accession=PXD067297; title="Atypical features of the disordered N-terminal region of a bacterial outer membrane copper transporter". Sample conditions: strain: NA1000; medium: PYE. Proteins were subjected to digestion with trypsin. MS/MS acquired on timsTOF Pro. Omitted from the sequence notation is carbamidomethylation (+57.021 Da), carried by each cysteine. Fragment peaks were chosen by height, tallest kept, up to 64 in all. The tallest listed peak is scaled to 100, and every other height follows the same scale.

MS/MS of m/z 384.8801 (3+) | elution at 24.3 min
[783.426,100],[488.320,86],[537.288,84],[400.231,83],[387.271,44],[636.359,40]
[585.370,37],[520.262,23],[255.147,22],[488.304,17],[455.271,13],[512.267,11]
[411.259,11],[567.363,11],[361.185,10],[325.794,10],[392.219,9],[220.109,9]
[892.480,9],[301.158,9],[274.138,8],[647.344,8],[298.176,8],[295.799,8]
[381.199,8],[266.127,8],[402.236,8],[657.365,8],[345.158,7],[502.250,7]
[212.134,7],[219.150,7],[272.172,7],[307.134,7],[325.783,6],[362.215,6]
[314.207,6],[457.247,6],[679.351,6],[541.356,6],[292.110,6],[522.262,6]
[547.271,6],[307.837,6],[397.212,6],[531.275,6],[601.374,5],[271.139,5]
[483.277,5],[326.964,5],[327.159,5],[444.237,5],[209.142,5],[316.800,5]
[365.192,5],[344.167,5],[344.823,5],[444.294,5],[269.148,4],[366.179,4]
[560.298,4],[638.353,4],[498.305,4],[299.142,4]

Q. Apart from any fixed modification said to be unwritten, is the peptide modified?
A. Modifications to report: none.

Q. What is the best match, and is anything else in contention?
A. GVNVFVHGAPR, confident

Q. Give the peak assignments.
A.
mz,ion
255.147,y(2)-NH3
266.127,int. HGA
269.148,y(5)(2+)
271.139,b(3)
272.172,y(2)
361.185,int. NVF
365.192,int. VHGA
392.219,y(7)(2+)
400.231,y(4)
520.262,y(5)-NH3
537.288,y(5)
636.359,y(6)
783.426,y(7)

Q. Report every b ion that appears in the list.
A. b3.

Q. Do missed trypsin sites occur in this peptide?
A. It has none.

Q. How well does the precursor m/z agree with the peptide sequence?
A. The theoretical m/z is 384.8806, which gives an error of -1.3 ppm.

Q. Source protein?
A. N-succinylarginine dihydrolase 1 (astB1, Q9AAL4), residues 188 to 198.